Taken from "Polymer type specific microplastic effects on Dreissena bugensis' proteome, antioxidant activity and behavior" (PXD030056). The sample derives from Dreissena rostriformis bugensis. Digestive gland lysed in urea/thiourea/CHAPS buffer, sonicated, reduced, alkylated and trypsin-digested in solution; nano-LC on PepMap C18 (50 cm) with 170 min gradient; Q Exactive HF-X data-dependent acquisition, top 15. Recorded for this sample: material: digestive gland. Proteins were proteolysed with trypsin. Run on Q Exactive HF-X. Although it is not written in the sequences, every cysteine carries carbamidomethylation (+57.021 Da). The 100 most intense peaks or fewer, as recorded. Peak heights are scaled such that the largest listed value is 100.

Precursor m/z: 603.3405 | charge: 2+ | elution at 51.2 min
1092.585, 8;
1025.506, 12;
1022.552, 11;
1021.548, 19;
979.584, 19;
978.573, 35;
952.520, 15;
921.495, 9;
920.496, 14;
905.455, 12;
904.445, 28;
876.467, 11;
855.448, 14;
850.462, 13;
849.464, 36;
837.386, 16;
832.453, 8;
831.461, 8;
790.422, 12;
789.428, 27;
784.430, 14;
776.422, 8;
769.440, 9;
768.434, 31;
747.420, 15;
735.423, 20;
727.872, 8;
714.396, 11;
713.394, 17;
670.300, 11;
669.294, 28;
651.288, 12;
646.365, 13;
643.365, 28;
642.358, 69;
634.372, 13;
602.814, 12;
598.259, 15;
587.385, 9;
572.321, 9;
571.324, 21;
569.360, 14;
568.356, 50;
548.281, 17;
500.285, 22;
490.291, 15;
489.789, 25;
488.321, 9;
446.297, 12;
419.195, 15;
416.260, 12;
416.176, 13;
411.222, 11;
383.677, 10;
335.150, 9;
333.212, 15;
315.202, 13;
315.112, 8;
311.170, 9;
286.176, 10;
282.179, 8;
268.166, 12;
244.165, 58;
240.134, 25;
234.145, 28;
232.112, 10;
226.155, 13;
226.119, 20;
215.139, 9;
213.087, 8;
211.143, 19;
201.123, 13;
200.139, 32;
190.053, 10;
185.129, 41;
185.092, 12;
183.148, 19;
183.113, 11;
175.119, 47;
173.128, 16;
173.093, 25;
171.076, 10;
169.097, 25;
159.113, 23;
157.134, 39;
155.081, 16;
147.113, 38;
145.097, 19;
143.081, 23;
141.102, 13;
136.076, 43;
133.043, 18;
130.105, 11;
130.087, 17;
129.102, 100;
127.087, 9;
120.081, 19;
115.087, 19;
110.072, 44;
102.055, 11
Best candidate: LATANTSTIVSK - secure
Chemical formula: C51H92N14O19
Calculated monoisotopic mass: 1204.6663 Da
Bonds covered: 10 of 11
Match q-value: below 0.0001
Neutral mass: 1204.666 Da
Order taken from the database: S7-T8
Peak assignments: 147.113 = y(1) +K; 234.145 = y(2) +S; 333.212 = y(3) +V; 446.297 = y(4) +I; 634.372 = y(6) +ST; 735.423 = y(7) +T; 849.464 = y(8) +N; 920.496 = y(9) +A; 1021.548 = y(10) +T; 1092.585 = y(11) +A; 185.129 = b(2) +LA; 286.176 = b(3) +T; 129.102 = y(1)-18; 130.087 = y(1)-17; 315.202 = y(3)-18; 831.461 = y(8)-18; 268.166 = b(3)-18; 855.448 = b(9)-18; 157.134 = a(2); 130.105 = y(1)-18 isotope; 850.462 = y(8) isotope; 921.495 = y(9) isotope; 1022.552 = y(10) isotope